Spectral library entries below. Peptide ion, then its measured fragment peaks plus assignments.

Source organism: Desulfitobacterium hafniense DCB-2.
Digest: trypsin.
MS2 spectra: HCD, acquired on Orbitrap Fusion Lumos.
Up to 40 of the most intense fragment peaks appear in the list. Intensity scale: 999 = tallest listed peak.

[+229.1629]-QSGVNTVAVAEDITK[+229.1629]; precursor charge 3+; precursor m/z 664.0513
143.119 100 internal VA-CO
171.114 121 internal VA
198.089 109 internal NT-H2O
201.089 82 internal AE
201.125 65 internal TV
216.100 51 internal NT
230.172 231 tag ion
245.079 48 internal ED
316.117 130 internal AED
358.204 51
358.233 94 b1
376.280 474 y1
385.726 81
399.723 567
408.729 601
435.261 111
445.266 59 b2
449.258 294
458.264 124
477.329 999 y2
493.783 108
502.288 269 b3
573.362 95 a4
590.414 387 y3
601.357 477 b4
705.442 383 y4
715.401 480 b5
772.424 88
788.455 100 a6
798.440 434 b6-H2O
816.451 757 b6
834.486 310 y5
887.521 79 y6-H2O
897.509 51 b7-H2O
905.524 300 y6
915.520 256 b7
986.558 472 b8
1004.594 85 y7
1075.631 100 y8
1085.627 58 b9
P(correct): 99%

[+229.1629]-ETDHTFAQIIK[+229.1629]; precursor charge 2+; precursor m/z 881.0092
110.072 99 H immonium
178.252 119
230.172 659 tag ion
331.221 175 a1
359.216 259 b1
376.279 482 y1
460.264 100 b2
489.364 298 y2
503.307 89
516.760 80
575.293 999 b3
602.449 183 y3
684.357 118 a4
712.353 255 b4
730.509 124 y4
769.374 77
785.406 87 a5
801.546 151 y5
813.400 205 b5
872.504 147
933.478 69
943.461 76
948.615 116 y6
949.618 165
960.470 147 b6
961.473 156 b6 M+1
1031.509 153 b7
1032.511 247
1049.535 69
1049.664 89 y7
1050.667 165
1132.575 88
1159.567 202 b8
1160.569 365
1187.725 195
1245.660 70
1273.654 159
1386.740 82
1603.884 119
1606.890 100
P(correct): 99%

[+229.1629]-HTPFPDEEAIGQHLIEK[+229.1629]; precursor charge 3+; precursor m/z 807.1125
110.072 545 H immonium
175.120 182
176.161 145
178.252 220
213.089 196 internal PD
223.157 176 internal HL-CO
230.172 999 tag ion
251.152 173 internal HL
323.149 177 internal GQH
339.237 158 a1
342.132 247 internal PDE
367.232 480 b1
376.279 537 y1
424.254 190
434.780 137 y5 2+
436.234 122 internal IGQH
451.270 299
462.746 117 b6 2+
468.281 557 b2
471.176 262 internal PDEE
502.302 223
505.322 662 y2
527.268 209 b7 2+
542.213 150 internal PDEEA
591.790 241 b8 2+
618.407 968 y3
627.308 188 b9 2+
684.409 188 a4
712.403 649 b4
731.492 674 y4
775.407 941
868.552 308 y5
920.453 131
924.483 168 b6
1053.632 239 y7
1099.543 252
1182.572 168 b8
1253.608 168 b9
1391.678 234
1394.687 130
P(correct): 99%